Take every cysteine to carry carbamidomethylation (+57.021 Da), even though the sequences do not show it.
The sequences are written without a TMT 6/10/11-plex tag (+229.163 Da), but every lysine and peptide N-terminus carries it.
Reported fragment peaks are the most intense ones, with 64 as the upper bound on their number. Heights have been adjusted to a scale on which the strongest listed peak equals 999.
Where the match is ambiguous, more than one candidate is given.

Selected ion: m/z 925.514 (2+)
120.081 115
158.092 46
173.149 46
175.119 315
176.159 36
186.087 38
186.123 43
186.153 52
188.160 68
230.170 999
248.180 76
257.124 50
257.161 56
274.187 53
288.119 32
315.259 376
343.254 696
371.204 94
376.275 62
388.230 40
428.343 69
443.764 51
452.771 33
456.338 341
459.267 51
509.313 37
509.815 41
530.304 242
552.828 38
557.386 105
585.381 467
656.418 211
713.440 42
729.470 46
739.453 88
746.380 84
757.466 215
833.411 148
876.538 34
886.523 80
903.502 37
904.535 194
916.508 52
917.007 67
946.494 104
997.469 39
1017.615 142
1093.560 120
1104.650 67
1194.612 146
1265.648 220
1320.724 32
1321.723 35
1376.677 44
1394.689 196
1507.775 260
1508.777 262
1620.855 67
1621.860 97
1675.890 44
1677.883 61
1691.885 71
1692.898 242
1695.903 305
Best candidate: LLEATFLSSEAANVR (confidence 0.99)
Elemental formula: C79[13C]4H137N20[15N]O26; Share of listed intensity explained: 82%; Backbone bonds with an ion: 13 of 14; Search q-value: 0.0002; Neutral mass: 1849.013 Da
Fragment matches: 175.119 = y1 +R, 274.187 = y2 +V, 388.230 = y3 +N, 459.267 = y4 +A, 530.304 = y5 +A, 746.380 = y7 +SE, 833.411 = y8 +S, 946.494 = y9 +L, 1093.560 = y10 +F, 1194.612 = y11 +T, 1265.648 = y12 +A, 1394.689 = y13 +E, 1507.775 = y14 +L, 343.254 = b1 +L, 456.338 = b2 +L, 585.381 = b3 +E, 656.418 = b4 +A, 757.466 = b5 +T, 904.535 = b6 +F, 1017.615 = b7 +L, 1104.650 = b8 +S, 1320.724 = b10 +SE, 158.092 = y1-17, 257.161 = y2-17, 371.204 = y3-17, 1376.677 = y13-18, 739.453 = b5-18, 886.523 = b6-18, 315.259 = a1, 428.343 = a2, 557.386 = a3, 729.470 = a5, 876.538 = a6, 916.508 = p-18^2, 917.007 = p-17^2, 186.087 = int AN, 257.124 = int AAN, 288.119 = int SEA, 120.081 = immonium F, 230.170 = intact tag, 1321.723 = b10 iso1, 1508.777 = y14 iso1

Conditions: Sample organism: Homo sapiens. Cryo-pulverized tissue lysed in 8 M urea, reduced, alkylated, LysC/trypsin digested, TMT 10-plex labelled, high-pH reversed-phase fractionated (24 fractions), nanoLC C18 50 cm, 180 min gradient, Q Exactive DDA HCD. Sample conditions: material: lung tissue; clinical group: never-smoker lung adenocarcinoma without EGFR or ALK alteration; extract: tryptic peptides, high-pH reversed-phase fraction, global proteome; fraction: 9. Enzyme: trypsin. Measured on Q Exactive (HCD).